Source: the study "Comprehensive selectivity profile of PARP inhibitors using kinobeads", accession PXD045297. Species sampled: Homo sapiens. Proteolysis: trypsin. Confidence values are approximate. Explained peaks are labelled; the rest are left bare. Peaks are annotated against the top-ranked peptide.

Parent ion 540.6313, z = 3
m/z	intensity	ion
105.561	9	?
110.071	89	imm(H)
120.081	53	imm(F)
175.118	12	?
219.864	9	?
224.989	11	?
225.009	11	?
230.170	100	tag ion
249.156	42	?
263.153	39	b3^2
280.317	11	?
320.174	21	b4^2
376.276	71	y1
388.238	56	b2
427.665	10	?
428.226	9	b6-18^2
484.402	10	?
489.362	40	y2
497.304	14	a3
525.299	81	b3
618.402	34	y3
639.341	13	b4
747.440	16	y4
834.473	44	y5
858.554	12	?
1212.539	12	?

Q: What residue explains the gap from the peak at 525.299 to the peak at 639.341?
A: The gap is 114.042, which matches asparagine (N), residue mass 114.043.

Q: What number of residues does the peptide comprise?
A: It contains 10 residues.

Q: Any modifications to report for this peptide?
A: Yes. Reportable: a TMT 6/10/11-plex tag on the N-terminus and a TMT 6/10/11-plex tag on K10.

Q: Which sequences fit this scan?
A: (+229.16)-GTHNFSEELK(+229.16) (prob. 99%)

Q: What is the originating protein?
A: Interleukin-1 receptor-associated kinase 1 (IRAK1, P51617), residues 208 to 217.

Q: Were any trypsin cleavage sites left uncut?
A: The peptide contains none.